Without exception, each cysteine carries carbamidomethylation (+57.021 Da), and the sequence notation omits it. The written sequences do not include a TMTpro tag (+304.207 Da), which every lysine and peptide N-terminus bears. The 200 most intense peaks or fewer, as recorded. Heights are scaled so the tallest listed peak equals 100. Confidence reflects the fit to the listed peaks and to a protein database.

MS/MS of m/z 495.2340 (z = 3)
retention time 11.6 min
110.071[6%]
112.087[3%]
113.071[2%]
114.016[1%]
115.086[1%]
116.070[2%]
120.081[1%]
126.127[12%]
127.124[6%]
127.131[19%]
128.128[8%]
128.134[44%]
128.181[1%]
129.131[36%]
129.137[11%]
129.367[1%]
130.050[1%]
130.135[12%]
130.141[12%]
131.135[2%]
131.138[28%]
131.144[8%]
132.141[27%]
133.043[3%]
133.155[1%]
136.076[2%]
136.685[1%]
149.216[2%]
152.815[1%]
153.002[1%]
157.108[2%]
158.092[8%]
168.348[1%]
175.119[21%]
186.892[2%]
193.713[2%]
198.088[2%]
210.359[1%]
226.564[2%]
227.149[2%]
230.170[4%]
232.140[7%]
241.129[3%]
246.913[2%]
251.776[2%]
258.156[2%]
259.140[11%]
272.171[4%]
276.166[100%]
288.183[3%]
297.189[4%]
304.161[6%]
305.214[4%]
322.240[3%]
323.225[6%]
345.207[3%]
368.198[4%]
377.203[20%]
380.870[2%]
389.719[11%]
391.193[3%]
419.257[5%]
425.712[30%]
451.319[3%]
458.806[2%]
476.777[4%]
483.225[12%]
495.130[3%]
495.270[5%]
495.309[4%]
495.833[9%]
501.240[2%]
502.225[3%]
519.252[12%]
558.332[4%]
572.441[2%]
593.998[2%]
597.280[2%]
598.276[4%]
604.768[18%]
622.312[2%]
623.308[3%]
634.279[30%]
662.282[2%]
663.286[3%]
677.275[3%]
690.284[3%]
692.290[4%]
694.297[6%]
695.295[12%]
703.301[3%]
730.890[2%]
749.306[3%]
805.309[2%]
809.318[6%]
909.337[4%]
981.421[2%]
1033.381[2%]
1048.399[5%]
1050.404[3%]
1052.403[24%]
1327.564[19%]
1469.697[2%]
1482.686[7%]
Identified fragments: y(1)+ (175.12) | y(2)+ (276.17) | y(3)+ (391.19) | y(4)+ (519.25) | y(5)+ (634.28) | y(6)+ (749.31) | y(7)+ (909.34) | b(1)+ (419.26) | b(2)++ (288.18) | b(3)++ (368.20) | b(4)++ (425.71) | b(5)++ (483.23) | b(7)++ (604.77) | y(1)-H2O+ (157.11) | y(1)-NH3+ (158.09) | y(2)-H2O+ (258.16) | y(2)-NH3+ (259.14) | y(4)-H2O+ (501.24) | y(4)-NH3+ (502.23) | b(2)-NH3+ (558.33) | immonium R-NH3 (112.09) | immonium C(cam) (133.04) | intact tag (305.21) | tag reporter (126.13) | tag reporter (127.12) | tag reporter (127.13) | tag reporter (128.13) | tag reporter (128.13) | tag reporter (129.13) | tag reporter (129.14) | tag reporter (130.14) | tag reporter (130.14) | tag reporter (131.14) | tag reporter (131.14) | tag reporter (131.14) | tag reporter (132.14) | tag reporter (133.16)
Best candidate: NRCN[+0.9840]DQDTR
Probability: 99%
Modified residues: deamidation on N4
Chemical formula: C50[13C]7H95N19[15N]2O23S
Precursor mass error: -0.3 ppm
Bond coverage: 8 of 8
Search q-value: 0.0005
From protein: Fibronectin (Fn1, P11276)
Observed mass: 1482.680 Da

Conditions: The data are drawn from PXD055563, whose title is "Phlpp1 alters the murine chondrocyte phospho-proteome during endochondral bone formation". Source species: Mus musculus. Conditions of this sample: material: chondrocytes; extract: total protein (unenriched); fraction: 07. Cleavage enzyme: trypsin. Spectra were acquired on Orbitrap Fusion Lumos.